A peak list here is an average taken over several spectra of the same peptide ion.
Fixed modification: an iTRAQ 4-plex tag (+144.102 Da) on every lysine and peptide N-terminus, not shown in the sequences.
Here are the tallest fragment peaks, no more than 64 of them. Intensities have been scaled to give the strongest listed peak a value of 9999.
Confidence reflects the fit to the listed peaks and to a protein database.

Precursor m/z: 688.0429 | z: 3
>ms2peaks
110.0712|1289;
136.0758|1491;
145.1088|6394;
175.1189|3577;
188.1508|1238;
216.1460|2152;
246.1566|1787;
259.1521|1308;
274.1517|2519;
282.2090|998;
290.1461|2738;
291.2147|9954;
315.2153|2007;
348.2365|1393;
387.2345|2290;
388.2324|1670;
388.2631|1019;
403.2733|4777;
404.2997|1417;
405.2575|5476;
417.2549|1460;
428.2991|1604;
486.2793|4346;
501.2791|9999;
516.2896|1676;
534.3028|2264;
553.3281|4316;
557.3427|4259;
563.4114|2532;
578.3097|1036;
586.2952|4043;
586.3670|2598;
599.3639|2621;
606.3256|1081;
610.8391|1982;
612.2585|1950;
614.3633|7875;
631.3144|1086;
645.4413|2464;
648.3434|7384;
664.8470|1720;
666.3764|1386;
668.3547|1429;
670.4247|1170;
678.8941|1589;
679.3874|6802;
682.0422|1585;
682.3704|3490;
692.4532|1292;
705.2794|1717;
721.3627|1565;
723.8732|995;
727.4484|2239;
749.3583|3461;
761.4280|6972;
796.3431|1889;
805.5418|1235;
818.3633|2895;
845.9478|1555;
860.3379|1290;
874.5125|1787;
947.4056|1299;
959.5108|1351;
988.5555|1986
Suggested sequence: NINIQDDANDLEKK (almost certain, 99%)
Residues whose order the peaks leave open: A8-D10
What each peak is:
291.21	y1+
563.41	y2+
282.21	y2++
692.45	y3+
805.54	y4+
403.27	y4++
553.33	y7++
610.84	y8++
668.35	y9++
845.95	y12++
259.15	b1+
486.28	b3+
599.36	b4+
723.87	y10-NH3++
682.04	prec-H2O+++
682.37	prec-NH3+++
145.11	tag ion

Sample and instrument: The sample derives from Plasmodium falciparum. Fragmentation: HCD.